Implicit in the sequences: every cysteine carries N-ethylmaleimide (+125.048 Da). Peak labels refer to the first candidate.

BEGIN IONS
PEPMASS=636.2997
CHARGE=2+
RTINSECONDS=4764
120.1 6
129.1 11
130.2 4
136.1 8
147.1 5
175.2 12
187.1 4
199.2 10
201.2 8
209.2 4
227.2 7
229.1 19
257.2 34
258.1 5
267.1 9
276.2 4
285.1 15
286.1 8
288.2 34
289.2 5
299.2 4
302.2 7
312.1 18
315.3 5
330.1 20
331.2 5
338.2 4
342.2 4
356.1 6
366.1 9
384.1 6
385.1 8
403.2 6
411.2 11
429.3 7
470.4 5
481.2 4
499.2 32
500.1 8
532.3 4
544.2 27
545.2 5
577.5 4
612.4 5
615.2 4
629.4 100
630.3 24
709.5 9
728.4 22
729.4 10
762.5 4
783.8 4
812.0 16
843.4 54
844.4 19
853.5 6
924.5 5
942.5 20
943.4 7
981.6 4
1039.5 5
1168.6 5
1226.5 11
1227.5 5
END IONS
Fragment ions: 175.2 y1, 288.2 y2, 403.2 y3, 532.3 y4, 629.4 y5, 315.3 y5^2, 728.4 y6, 843.4 y7, 942.5 y8, 330.1 b2, 429.3 b3, 544.2 b4, 385.1 y3-H2O, 612.4 y5-NH3, 924.5 y8-H2O, 312.1 b2-H2O, 411.2 b3-H2O, 201.2 a1, 302.2 a2, 545.2 b4 isotope, 630.3 y5 isotope, 729.4 y6 isotope, 844.4 y7 isotope, 943.4 y8 isotope
Ranking: {"CTVDVPEDLR": 0.99}
Elemental formula: C53H86N14O20S
Backbone bonds with an ion: 8 of 9
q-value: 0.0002
Precursor neutral mass: 1270.585 Da

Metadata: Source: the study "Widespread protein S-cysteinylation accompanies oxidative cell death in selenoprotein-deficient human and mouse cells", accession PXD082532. The study covers Homo sapiens and Mus musculus. The peptides come from proteins digested with trypsin. Run on Orbitrap Fusion Lumos, fragmented with HCD. Low-resolution MS/MS; allow 0.5 m/z on fragment masses.